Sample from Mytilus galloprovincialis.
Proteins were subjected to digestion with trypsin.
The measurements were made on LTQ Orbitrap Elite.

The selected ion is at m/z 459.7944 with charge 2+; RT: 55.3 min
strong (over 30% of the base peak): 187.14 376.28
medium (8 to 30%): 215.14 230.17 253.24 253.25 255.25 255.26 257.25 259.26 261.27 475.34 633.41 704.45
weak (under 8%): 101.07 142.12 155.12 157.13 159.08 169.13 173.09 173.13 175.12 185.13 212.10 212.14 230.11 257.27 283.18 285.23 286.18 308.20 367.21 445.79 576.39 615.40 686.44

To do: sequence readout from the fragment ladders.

The precursor is at m/z 459.7944, its charge is 2+, and its neutral mass is 917.574 Da.

y series read C-terminus first; origin at water plus a proton (19.018):
y1 376.28: +357.26 = K(+229.16)
y2 475.34: +99.06 = V
y3 576.39: +101.05 = T
y4 633.41: +57.02 = G
y5 704.45: +71.04 = A
Mass difference, last y ion to MH+: 214.13 = perhaps L/I + T (order unknown)

Take a proton (1.007) as the start and read the b series from the N-terminus:
b2 215.14: +214.13 = perhaps L/I + T (order unknown)
b3 286.18: +71.04 = A

So far the sequence reads {214.13}AGTVK(tmt), with masses in place of the unread parts.

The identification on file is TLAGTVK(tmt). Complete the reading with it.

TL weighs 214.132, for the gap of 214.13.
Peptide mass: 917.575 Da (calculated).

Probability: 98%
Ions assigned:
157.13: internal LA-28
159.08: internal GT
185.13: internal LA
187.14: a_2
212.10: internal AGT-18
215.14: b_2
230.11: internal AGT
230.17: tag ion
286.18: b_3
308.20: y_4-18^2
376.28: y_1
475.34: y_2
576.39: y_3
615.40: y_4-18
633.41: y_4
686.44: y_5-18
704.45: y_5